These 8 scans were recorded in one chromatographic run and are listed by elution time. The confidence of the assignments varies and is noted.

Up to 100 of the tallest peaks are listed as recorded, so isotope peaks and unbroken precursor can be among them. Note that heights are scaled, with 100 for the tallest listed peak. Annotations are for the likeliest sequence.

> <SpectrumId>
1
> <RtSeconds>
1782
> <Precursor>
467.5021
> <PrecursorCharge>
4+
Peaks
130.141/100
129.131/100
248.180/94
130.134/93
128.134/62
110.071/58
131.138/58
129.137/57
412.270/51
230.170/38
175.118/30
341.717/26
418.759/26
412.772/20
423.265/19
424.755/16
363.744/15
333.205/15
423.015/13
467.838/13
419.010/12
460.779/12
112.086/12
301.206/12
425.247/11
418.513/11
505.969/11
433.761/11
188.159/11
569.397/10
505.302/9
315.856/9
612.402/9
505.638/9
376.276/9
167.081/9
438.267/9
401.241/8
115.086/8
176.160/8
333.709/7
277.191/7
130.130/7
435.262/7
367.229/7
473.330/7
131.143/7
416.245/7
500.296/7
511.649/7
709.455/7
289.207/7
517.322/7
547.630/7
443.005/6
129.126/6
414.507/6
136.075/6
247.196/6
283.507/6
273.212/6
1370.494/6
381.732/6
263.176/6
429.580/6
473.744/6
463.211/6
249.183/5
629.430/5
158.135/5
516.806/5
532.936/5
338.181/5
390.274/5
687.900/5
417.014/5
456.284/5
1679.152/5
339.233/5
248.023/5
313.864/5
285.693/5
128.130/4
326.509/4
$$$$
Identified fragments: no assignments
Candidates: no peptide assigned
Precursor neutral mass: 1865.979 Da

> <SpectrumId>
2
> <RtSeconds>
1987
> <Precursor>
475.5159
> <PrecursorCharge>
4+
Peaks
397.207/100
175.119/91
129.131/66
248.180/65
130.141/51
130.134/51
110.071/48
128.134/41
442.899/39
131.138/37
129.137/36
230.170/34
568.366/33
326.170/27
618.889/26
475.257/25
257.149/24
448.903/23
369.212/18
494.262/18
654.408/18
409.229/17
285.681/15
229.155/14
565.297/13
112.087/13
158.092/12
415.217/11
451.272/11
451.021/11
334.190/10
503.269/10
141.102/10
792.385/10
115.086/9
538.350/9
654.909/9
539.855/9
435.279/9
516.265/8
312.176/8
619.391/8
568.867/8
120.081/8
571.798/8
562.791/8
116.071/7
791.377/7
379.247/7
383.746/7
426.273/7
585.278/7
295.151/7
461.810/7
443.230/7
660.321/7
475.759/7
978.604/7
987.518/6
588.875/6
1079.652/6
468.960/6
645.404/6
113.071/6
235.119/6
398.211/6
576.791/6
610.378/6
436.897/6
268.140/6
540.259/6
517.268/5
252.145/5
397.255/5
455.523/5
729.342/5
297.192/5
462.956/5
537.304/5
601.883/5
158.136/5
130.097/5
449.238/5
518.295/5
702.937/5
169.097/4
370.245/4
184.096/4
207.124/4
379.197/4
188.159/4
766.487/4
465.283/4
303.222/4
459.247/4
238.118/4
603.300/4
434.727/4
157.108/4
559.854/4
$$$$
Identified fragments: no assignments
Candidates: not identified
Precursor neutral mass: 1898.034 Da

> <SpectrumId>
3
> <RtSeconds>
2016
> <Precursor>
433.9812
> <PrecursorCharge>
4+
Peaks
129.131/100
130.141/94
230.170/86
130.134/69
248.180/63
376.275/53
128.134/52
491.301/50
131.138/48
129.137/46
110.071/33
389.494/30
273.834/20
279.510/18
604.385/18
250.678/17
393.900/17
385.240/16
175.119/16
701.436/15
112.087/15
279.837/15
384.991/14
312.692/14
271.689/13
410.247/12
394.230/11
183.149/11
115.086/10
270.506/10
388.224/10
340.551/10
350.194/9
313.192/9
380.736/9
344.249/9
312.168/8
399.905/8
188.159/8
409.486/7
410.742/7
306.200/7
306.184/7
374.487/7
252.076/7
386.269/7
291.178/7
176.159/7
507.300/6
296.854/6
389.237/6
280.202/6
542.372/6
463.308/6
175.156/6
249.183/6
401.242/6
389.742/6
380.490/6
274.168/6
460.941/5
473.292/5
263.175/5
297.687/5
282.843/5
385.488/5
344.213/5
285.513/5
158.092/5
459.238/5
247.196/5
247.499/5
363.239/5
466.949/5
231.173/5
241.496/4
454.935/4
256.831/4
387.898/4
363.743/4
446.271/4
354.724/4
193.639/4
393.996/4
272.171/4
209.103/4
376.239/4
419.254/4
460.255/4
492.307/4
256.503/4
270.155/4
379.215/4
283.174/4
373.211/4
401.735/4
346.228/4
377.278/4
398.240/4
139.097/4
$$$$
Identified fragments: no assignments
Candidates: no confident match
Precursor neutral mass: 1731.896 Da

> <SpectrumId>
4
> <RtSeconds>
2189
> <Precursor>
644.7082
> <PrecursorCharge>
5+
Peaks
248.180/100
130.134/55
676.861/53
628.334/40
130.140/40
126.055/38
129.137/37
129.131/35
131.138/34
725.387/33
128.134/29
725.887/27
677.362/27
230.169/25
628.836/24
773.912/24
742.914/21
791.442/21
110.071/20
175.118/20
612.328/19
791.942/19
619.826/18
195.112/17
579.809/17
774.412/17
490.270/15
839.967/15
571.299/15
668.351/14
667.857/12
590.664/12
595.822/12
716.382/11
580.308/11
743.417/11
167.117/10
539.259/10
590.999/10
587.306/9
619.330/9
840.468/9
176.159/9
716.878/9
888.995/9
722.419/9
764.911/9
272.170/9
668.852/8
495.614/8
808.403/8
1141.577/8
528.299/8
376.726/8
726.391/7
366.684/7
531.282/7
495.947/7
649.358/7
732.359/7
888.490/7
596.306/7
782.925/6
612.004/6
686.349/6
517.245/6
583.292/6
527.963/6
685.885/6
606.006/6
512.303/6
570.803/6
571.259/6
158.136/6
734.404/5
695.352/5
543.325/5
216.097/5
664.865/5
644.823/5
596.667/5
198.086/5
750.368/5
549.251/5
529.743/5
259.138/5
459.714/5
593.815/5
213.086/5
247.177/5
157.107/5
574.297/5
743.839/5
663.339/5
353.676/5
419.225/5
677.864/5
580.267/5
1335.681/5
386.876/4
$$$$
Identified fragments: no assignments
Candidates: no reliable match
Precursor neutral mass: 3218.505 Da

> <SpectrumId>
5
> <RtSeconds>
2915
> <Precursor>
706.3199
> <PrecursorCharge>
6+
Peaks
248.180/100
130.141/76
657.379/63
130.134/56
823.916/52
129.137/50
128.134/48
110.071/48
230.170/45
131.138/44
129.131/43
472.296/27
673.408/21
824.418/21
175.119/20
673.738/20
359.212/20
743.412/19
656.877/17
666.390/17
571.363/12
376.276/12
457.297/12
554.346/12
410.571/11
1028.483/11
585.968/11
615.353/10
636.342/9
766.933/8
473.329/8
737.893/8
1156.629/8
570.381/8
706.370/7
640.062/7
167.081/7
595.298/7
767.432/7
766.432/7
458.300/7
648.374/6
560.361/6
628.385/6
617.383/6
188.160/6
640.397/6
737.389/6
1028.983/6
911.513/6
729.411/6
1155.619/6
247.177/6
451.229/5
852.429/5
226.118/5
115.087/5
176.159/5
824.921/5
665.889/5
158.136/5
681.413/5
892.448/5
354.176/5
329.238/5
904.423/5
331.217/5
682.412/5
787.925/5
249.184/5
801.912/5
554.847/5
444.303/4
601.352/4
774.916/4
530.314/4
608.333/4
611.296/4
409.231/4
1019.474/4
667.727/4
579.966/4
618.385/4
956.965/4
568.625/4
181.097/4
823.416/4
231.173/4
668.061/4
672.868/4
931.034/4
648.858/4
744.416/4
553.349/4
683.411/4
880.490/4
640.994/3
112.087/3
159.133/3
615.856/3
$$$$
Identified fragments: no assignments
Candidates: not identified
Precursor neutral mass: 4231.876 Da

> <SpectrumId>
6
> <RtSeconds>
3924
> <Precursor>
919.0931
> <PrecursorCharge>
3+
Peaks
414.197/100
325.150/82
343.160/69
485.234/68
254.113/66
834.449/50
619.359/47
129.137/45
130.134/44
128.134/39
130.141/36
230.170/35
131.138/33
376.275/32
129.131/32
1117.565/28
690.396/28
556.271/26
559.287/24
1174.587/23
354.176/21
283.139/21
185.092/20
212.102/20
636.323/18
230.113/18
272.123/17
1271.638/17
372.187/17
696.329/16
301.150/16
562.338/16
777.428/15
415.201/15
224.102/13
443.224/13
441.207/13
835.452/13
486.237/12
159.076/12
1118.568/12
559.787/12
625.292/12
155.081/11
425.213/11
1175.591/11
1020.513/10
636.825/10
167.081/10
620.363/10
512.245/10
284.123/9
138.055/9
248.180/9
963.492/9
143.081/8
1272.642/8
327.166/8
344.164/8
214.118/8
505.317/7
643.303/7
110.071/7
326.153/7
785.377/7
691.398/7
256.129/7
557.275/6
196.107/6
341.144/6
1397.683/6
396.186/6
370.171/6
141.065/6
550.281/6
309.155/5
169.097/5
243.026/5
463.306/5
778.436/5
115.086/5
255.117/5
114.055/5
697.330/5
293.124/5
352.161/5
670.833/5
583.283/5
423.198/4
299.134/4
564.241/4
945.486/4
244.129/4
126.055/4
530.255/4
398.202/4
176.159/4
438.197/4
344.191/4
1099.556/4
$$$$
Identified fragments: no assignments
Candidates: no reliable match
Precursor neutral mass: 2754.257 Da

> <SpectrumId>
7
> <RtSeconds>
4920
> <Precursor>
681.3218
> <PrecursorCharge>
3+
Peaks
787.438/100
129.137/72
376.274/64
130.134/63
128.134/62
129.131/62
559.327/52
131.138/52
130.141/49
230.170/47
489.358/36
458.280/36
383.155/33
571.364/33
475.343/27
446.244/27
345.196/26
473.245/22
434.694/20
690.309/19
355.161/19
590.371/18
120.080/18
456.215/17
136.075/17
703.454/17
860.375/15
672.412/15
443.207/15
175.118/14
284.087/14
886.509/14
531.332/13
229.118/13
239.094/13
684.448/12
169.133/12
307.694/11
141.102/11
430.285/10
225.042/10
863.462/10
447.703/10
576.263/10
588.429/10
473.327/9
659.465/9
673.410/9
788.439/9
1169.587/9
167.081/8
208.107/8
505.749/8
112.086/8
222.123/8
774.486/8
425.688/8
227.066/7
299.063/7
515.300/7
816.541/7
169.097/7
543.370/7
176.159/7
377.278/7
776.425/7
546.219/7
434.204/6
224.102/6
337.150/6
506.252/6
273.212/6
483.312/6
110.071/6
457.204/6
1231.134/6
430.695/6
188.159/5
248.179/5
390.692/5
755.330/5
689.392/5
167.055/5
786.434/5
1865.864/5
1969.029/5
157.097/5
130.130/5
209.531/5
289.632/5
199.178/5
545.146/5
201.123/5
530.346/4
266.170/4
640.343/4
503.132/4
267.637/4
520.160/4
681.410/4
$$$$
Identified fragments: no assignments
Candidates: unidentified
Precursor neutral mass: 2040.944 Da

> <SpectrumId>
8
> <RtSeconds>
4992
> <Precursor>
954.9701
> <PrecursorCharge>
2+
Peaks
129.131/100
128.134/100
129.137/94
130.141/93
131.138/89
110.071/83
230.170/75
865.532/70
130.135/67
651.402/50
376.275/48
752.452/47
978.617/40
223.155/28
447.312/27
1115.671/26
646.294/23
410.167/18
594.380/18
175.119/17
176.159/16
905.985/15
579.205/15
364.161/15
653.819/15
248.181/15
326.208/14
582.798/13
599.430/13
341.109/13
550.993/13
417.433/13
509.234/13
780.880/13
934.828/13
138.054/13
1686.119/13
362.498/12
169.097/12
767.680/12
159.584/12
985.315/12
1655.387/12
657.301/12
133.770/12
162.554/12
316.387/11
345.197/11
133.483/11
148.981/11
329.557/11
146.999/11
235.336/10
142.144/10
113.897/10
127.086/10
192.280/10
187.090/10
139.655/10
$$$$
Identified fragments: no assignments
Candidates: unidentified
Precursor neutral mass: 1907.926 Da

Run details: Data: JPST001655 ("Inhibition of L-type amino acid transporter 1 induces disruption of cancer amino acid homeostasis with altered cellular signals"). The analysed material came from Homo sapiens. Recorded for this sample: material: biliary tract cancer cells; strain: KKU-213; time: 30 min; extract: Fe(III)-IMAC phosphopeptide enrichment. Protease used: trypsin. Instrument: Q Exactive.